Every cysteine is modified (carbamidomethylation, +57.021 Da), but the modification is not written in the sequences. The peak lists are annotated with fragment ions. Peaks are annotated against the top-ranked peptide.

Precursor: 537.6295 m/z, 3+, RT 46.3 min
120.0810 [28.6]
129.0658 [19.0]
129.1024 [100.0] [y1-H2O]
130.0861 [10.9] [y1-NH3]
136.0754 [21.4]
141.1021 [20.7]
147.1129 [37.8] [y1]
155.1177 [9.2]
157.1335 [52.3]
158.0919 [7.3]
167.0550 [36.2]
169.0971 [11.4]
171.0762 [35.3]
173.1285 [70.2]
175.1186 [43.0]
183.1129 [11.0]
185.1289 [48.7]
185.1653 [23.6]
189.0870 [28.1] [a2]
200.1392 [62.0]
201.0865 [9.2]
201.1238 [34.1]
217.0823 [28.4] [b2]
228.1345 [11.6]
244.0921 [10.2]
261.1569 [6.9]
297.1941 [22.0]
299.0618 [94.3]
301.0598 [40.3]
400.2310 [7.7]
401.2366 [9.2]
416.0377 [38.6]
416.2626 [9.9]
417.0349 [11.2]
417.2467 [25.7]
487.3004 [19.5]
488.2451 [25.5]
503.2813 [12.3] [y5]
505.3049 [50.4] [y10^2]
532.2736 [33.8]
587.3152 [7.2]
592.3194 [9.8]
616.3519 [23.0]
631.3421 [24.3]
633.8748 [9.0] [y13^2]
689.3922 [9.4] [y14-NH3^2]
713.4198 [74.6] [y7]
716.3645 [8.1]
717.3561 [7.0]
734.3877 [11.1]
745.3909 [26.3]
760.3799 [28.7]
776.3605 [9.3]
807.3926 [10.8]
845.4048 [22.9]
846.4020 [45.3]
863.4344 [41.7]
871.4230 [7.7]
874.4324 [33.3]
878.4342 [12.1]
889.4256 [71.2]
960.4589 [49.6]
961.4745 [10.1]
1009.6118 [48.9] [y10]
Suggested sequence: TDQGSLPAKPIGEGLK
Certainty: strong
Alternative assignments: none
PTMs: none
Elemental formula: C70H119N19O24
Monoisotopic mass: 1609.8675 Da
Mass error: -0.5 ppm
Share of listed intensity explained: 23%
Bond coverage: 6 of 15
Protein: 60S ribosomal protein L2, mitochondrial (rpl2, A0A290WL33)
Taxon: Solanum lycopersicum
Another precursor seems to contribute: LAEEVDLER (2+), giving y1 175.1186, b2 185.1289, y3 417.2467, y4 532.2736, y5 631.3421, y6 760.3799, y7 889.4256, y8 960.4589

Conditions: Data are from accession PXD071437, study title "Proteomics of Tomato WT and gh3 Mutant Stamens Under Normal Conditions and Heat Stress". Taxonomy: Solanum lycopersicum. Experimental condition: strain: Micro-Tom; material: stamens from 10 mm floral buds. The sample was digested using trypsin. Tandem mass spectra were obtained on Q Exactive.